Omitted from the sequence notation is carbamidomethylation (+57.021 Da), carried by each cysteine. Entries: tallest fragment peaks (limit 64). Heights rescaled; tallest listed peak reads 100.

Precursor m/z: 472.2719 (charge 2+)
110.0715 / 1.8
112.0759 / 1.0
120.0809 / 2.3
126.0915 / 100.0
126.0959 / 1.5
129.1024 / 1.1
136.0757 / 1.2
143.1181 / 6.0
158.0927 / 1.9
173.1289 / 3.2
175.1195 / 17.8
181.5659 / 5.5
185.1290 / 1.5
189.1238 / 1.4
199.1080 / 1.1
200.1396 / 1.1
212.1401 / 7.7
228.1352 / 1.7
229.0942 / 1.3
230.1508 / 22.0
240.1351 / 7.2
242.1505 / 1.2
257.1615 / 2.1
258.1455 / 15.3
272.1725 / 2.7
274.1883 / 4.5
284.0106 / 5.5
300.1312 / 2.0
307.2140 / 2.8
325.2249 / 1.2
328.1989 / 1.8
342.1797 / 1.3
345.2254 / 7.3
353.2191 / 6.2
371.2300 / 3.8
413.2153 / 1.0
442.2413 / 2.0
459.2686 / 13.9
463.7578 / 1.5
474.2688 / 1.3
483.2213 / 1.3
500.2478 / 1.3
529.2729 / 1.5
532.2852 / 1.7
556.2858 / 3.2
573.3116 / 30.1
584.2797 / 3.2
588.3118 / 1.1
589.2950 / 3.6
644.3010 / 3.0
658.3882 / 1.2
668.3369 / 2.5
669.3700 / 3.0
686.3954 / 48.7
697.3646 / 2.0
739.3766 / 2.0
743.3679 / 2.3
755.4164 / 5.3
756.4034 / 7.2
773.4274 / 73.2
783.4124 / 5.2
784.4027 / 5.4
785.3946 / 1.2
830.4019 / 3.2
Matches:
1. K(+42.01)SLNNAVR [98%]
Mods: acetylation on K1
Theoretical neutral mass: 942.5247 Da
Precursor mass error: +4.8 ppm
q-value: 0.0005
Source protein: Proteasome component ECM29 (ECM29, P38737)
Position in protein: 613-620
Neutral mass: 942.529 Da
Order taken from the database: none
Interpreted peaks:
126.0915,Imm-K(ac)-NH3
773.4274,y7
686.3954,y6
573.3116,y5
230.1508,a2
175.1195,y1
258.1455,b2
459.2686,y4
345.2254,y3
756.4034,y7-NH3
240.1351,b2-H2O
353.2191,b3-H2O
143.1181,a1
755.4164,y7-H2O
274.1883,y2
371.2300,b3
556.2858,y5-NH3
669.3700,y6-NH3
257.1615,y2-NH3
442.2413,y4-NH3
300.1312,NNA internal
158.0927,y1-NH3
328.1989,y3-NH3
228.1352,LN internal
463.7578,parent-NH3²⁺
342.1797,LNN internal
229.0942,NN internal
200.1396,LN-CO internal
413.2153,LNNA internal
Probable co-eluting peptide: LSVDQEPR (2+), giving y2 272.1725, y4 529.2729, y5 644.3010, y6 743.3679, y7 830.4019

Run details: The analysed material came from Saccharomyces cerevisiae. Sample conditions: material: cells; medium: medium lacking leucine and uracil. Proteolytic enzyme: trypsin. Measured on Orbitrap Eclipse (HCD).